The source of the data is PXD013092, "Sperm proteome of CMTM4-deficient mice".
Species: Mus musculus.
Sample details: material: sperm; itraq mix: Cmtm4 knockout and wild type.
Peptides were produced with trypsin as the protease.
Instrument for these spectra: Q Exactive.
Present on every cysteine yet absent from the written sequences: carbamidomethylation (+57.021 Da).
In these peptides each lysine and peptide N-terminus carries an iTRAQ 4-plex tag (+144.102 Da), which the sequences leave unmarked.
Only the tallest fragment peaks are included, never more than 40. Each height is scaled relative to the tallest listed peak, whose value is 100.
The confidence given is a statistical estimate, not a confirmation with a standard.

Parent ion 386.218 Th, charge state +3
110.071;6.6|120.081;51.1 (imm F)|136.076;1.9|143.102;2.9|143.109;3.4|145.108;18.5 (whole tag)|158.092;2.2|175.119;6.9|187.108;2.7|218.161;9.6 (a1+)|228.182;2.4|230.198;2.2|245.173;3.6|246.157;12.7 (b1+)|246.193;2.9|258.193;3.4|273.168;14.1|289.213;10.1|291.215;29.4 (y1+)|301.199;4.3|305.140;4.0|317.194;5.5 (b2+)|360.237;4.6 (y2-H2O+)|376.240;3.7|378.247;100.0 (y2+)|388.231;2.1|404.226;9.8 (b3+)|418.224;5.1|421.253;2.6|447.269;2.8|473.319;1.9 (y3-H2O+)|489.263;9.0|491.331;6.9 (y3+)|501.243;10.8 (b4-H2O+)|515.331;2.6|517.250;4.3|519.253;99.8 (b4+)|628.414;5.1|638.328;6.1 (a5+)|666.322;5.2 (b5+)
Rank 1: TASDFISK (0.99)
Chemical formula: C46[13C]6H85N11[15N]2O16
Theoretical neutral mass: 1155.6379 Da
Matched intensity: 77%
Bond coverage: 7 of 7
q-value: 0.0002
Stretches of unproven order: none